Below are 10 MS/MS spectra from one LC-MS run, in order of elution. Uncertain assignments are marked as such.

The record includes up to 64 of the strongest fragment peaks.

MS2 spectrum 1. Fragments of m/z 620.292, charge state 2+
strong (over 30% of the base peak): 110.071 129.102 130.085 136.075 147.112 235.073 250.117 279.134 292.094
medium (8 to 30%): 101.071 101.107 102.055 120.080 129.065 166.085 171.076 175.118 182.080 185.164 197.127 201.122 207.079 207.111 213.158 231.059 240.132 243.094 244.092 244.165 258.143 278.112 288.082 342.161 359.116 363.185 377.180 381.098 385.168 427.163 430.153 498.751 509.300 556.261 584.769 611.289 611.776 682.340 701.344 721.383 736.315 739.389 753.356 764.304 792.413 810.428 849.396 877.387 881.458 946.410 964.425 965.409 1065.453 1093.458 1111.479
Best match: unassigned

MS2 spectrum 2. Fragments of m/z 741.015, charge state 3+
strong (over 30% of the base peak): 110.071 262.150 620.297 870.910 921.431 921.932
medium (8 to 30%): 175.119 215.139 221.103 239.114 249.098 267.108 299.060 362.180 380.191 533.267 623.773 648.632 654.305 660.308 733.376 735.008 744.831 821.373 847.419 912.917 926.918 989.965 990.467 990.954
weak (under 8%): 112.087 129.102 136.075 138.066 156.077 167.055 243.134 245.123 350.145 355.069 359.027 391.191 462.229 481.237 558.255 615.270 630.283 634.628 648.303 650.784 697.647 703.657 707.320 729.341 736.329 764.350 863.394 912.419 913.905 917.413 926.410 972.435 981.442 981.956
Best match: LEHTVNNLGASSENLSAAESR plus a sodium ion in place of a proton (+21.982 Da), site not determined
Posterior probability: 90%
Not ruled out: -
Identified fragments: 110.071 is imm H; 112.087 is imm R-NH3; 175.119 is y1+; 215.139 is a2+; 221.103 is HT-H2O internal; 239.114 is HT internal; 243.134 is b2+; 245.123 is y2-NH3+; 249.098 is EH-H2O internal; 262.150 is y2+; 267.108 is EH internal; 362.180 is b3-H2O+; 380.191 is b3+; 391.191 is y3+; 462.229 is y4+; 481.237 is b4+; 533.267 is y5+; 620.297 is y6+; 650.784 is y13++; 660.308 is y19+++; 707.320 is y14++; 733.376 is y7+; 735.008 is prec-H2O+++; 736.329 is b14-NH3++; 744.831 is b14++; 764.350 is y15++; 821.373 is y16++; 847.419 is y8+; 870.910 is y17++; 912.419 is y18-H2O++; 912.917 is y18-NH3++; 921.431 is y18++; 921.932 is y18++ isotope; 989.965 is y19++; 990.467 is y19++ isotope

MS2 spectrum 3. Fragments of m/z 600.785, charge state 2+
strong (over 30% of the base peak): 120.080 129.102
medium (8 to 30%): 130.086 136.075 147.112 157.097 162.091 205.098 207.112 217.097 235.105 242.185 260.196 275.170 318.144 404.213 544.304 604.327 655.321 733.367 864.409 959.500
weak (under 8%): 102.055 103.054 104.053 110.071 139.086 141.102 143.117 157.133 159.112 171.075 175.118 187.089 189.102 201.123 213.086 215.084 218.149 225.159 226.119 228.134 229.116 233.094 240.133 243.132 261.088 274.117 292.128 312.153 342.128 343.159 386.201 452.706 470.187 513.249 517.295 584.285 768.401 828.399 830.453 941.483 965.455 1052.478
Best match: FATM(ox)ESLEGAK picked at isotope +1
Posterior probability: 99%
Not ruled out: -
Identified fragments: 102.055 is imm E; 104.053 is imm M; 120.080 is imm F; 129.102 is y1-H2O+; 130.086 is y1-NH3+; 147.112 is y1+; 201.123 is y2-NH3+; 218.149 is y2+; 275.170 is y3+; 386.201 is y4-H2O+; 404.213 is y4+; 517.295 is y5+; 604.327 is y6+; 733.367 is y7+; 1052.478 is y10+

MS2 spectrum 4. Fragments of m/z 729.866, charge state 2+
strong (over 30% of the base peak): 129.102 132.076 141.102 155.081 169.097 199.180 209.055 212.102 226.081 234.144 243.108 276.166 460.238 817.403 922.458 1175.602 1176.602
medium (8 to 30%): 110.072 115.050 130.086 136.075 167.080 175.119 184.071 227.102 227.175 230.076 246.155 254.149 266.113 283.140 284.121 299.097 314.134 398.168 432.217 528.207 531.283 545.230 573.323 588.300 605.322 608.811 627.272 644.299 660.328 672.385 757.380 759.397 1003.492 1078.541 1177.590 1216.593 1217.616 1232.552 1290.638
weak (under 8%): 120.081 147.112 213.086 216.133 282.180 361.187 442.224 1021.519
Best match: APN(deam)PGVYVEVGEAR
Posterior probability: 85%
Not ruled out: APNPGVYVEVGEAR picked at isotope +1, probability 15%
A deamidated peptide is hard to tell from a heavier isotope of the unmodified one.
Identified fragments under the best match: 136.075 is imm Y; 141.102 is a2+; 169.097 is b2+; 175.119 is y1+; 246.155 is y2+; 254.149 is PGV internal; 266.113 is b3-H2O+; 284.121 is b3+; 432.217 is y4+; 531.283 is y5+; 588.300 is y11++; 660.328 is y6+; 759.397 is y7+; 922.458 is y8+; 1021.519 is y9+; 1078.541 is y10+; 1175.602 is y11+; 1176.602 is y11+ isotope; 1290.638 is y12+

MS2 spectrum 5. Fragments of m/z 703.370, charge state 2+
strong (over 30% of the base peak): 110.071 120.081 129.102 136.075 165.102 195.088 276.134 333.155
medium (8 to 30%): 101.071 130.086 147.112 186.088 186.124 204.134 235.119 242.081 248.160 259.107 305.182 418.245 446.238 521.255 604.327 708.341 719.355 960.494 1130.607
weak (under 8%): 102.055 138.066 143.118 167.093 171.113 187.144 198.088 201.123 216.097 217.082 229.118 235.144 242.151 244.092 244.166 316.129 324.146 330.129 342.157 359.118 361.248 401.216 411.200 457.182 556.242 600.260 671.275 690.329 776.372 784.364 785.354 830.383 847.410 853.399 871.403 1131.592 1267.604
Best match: FQGIIQN(deam)GGEITK
Posterior probability: 99%
Not ruled out: -
Identified fragments: 101.071 is imm Q; 102.055 is imm E; 120.081 is imm F; 129.102 is y1-H2O+; 130.086 is y1-NH3+; 143.118 is GI-CO internal; 147.112 is y1+; 171.113 is GI internal; 186.088 is QG internal; 216.097 is QN(deam)-CO internal; 242.151 is IQ internal; 244.092 is QN(deam) internal; 248.160 is y2+; 259.107 is b2-NH3+; 276.134 is b2+; 316.129 is b3-NH3+; 333.155 is b3+; 359.118 is N(deam)GGE internal; 361.248 is y3+; 418.245 is a4+; 446.238 is b4+; 604.327 is y6+; 719.355 is y7+; 830.383 is y8-NH3+; 847.410 is y8+; 960.494 is y9+; 1130.607 is y11+

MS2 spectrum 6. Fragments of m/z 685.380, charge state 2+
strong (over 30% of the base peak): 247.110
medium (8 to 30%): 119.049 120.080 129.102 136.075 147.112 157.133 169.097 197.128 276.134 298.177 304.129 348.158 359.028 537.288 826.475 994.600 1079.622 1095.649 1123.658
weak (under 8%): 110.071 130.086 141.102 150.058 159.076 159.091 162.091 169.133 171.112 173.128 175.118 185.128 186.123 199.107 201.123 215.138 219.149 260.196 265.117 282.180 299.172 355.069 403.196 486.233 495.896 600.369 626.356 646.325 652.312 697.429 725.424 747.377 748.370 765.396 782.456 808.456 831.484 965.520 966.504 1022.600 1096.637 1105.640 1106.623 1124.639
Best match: VREQLVTPVTPM
Posterior probability: 99%
Not ruled out: -
Identified fragments: 150.058 is y1+; 247.110 is y2+; 298.177 is VTP internal; 348.158 is y3+; 626.356 is b5+; 697.429 is a6+; 725.424 is b6+; 808.456 is b7-H2O+; 826.475 is b7+; 994.600 is a9+; 1022.600 is b9+; 1095.649 is a10+; 1105.640 is b10-H2O+; 1106.623 is b10-NH3+; 1123.658 is b10+

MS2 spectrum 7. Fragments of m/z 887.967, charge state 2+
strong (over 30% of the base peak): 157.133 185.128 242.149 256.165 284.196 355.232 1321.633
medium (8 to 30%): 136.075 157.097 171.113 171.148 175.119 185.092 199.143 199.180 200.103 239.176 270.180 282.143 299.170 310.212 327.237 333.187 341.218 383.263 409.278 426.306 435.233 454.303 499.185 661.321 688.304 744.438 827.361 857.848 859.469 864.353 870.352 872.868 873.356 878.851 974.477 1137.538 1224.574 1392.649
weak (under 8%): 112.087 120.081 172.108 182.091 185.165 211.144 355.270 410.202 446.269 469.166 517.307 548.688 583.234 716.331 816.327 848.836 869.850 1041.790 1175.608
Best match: unidentified

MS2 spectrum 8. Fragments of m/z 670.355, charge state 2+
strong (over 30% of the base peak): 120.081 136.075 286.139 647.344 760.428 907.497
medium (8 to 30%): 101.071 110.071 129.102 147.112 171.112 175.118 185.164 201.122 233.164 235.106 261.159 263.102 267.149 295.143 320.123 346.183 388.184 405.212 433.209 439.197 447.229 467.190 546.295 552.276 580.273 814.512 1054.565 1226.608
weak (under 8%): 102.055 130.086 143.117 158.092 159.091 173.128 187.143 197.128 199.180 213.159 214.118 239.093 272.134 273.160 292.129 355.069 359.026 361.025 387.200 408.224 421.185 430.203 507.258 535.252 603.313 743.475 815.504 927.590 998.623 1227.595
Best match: none found

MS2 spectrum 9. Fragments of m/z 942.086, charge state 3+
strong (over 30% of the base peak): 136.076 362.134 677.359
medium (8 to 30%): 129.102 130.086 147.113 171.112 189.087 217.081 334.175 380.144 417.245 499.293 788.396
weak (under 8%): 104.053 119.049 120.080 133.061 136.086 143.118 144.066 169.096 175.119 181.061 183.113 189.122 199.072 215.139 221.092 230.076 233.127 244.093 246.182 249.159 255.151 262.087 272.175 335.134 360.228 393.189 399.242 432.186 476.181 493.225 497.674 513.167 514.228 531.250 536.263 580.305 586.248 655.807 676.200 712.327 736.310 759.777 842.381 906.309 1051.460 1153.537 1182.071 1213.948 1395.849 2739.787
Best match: DTYLDQDNINMYGLTDM(ox)QPYGNVK
Posterior probability: 50%
Not ruled out: DTYLDQDNINM(ox)YGLTDMQPYGNVK, probability 40%
These differ only in where the modification sits.
Identified fragments under the best match: 104.053 is imm M; 129.102 is y1-H2O+; 130.086 is y1-NH3+; 136.076 is imm Y; 143.118 is GL-CO internal; 147.113 is y1+; 171.112 is GL internal; 189.087 is a2+; 199.072 is b2-H2O+; 215.139 is LT internal; 217.081 is b2+; 221.092 is YG internal; 230.076 is DN internal; 244.093 is DQ internal; 246.182 is y2+; 334.175 is YGL internal; 335.134 is YGN internal; 360.228 is y3+; 362.134 is b3-H2O+; 380.144 is b3+; 417.245 is y4+; 432.186 is PYGN internal; 493.225 is b4+; 580.305 is y5+; 677.359 is y6+; 736.310 is b6+; 788.396 is y7-NH3+

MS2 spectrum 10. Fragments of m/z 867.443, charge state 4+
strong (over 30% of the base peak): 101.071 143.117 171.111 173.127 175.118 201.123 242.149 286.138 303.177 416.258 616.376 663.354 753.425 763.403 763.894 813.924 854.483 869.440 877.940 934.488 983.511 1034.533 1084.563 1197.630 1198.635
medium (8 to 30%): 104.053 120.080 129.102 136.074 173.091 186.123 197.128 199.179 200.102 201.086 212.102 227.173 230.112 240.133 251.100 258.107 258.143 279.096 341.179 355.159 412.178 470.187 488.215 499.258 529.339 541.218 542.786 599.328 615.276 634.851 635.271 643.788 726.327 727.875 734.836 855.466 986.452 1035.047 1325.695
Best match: GLDMAQK(cam)NAQDGISLIQTAEGALTETHSILQR
Posterior probability: 70%
Not ruled out: -
Identified fragments: 101.071 is imm Q; 104.053 is imm M; 143.117 is a2+; 171.111 is b2+; 173.091 is TA internal; 173.127 is IS-CO internal; 175.118 is y1+; 199.179 is LI-CO internal; 200.102 is AQ internal; 201.086 is AE internal; 201.123 is IS internal; 212.102 is QT-H2O internal; 227.173 is LI internal; 230.112 is QT internal; 242.149 is IQ internal; 258.107 is AEG internal; 258.143 is a3+; 286.138 is b3+; 303.177 is y2+; 416.258 is y3+; 488.215 is b5+; 499.258 is AQK(cam)N internal; 529.339 is y4+; 542.786 is y9++; 599.328 is y10++; 615.276 is b11++; 616.376 is y5+; 634.851 is y11++; 635.271 is b12-NH3++; 643.788 is b12++; 663.354 is y12++; 727.875 is y13++; 734.836 is b14-H2O++; 753.425 is y6+; 763.403 is y14++; 813.924 is y15++; 854.483 is y7+; 869.440 is y16-NH3++; 877.940 is y16++; 934.488 is y17++; 983.511 is y8+; 986.452 is b9+; 1034.533 is y19++; 1084.563 is y9+; 1197.630 is y10+; 1198.635 is y10+ isotope; 1325.695 is y12+

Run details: Protease: trypsin. Note that the data were acquired on Q Exactive with HCD fragmentation.